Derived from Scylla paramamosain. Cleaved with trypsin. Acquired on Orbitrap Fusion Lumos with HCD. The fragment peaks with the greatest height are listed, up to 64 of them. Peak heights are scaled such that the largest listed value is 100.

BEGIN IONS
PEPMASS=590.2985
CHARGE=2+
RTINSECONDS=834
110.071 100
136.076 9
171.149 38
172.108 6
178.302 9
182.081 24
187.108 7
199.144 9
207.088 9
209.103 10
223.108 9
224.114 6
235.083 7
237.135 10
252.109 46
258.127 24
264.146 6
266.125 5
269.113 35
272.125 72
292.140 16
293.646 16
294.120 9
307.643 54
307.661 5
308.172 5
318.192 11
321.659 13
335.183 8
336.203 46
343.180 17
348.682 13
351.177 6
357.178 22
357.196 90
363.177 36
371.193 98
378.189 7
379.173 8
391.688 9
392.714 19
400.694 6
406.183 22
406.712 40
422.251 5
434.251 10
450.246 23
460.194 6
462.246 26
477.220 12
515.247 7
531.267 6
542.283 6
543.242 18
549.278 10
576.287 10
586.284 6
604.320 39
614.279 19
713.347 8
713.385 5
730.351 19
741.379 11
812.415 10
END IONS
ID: VVHNPGHAVSY (0.99)
Mods: none; Elemental formula: C53H78N16O15; Intensity explained: 57%; Bonds covered: 8 of 10; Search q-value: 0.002; Protein match: Cuticle protein 6 (O3P69_007025, A0AAW0V197); Position in protein: 244-254; Neutral mass: 1178.582 Da; Order not fixed by the main ion series: P5-G6
Fragment ions: 110.071 (immonium H), 371.193 (b7++), 336.203 (b3), 252.109 (internal HN), 406.712 (b8++), 604.320 (b6), 171.149 (a2), 363.177 (internal PGHA), 269.113 (y2), 462.246 (internal PGHAV), 182.081 (y1), 450.246 (b4), 406.183 (internal HNPG), 730.351 (y7), 292.140 (internal PGH), 318.192 (b3-H2O), 741.379 (b7), 237.135 (internal VH), 209.103 (internal HA), 812.415 (b8), 549.278 (internal PGHAVS), 199.144 (b2), 136.076 (immonium Y), 187.108 (internal VS), 224.114 (internal HN-CO), 351.177 (internal VHN), 713.385 (a7), 422.251 (a4), 266.125 (internal GHA), 308.172 (internal HAV)